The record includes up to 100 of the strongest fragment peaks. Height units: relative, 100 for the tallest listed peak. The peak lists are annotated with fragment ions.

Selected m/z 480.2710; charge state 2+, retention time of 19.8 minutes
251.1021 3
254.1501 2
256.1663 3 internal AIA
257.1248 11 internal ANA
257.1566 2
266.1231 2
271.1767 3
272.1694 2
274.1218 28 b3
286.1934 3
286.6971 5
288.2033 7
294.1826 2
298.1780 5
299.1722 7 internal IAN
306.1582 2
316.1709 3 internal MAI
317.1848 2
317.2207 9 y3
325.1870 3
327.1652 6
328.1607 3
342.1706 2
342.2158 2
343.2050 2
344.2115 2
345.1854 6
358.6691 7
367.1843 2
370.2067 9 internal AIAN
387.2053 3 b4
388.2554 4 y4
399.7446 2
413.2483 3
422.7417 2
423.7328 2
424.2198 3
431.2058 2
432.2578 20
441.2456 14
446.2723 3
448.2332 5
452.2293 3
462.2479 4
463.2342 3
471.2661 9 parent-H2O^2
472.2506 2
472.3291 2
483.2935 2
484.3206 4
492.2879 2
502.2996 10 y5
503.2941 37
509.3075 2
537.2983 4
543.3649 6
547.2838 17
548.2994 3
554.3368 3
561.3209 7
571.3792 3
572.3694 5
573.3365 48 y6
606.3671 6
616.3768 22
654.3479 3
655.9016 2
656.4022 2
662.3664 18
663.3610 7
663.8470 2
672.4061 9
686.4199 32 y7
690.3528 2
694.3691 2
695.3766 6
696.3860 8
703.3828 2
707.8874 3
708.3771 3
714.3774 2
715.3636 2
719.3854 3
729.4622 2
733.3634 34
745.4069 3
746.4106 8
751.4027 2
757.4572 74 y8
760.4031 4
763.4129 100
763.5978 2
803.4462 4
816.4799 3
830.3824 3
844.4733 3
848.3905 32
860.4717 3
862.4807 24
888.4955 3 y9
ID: AMAIANAIGK (confident, 98%)
Monoisotopic mass: 958.5270 Da
Precursor error: +0.5 ppm
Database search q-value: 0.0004
Protein's organism: Myxococcus xanthus
Neutral mass: 958.527 Da
Another precursor seems to contribute: PVTTLC[Carbamidomethyl]IR, 2+, precursor 480.27. Ions: y2 288.2033, b3 298.1780, y3 448.2332, y4 561.3209, y5 662.3664, y6 763.4129, y7 862.4807

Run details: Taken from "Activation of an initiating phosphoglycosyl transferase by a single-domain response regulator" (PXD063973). The sample was taken from Myxococcus xanthus DK 1622. Sample conditions: strain: DK1622 background; material: cells. Digested with trypsin. Acquired on Orbitrap Exploris 480 with HCD.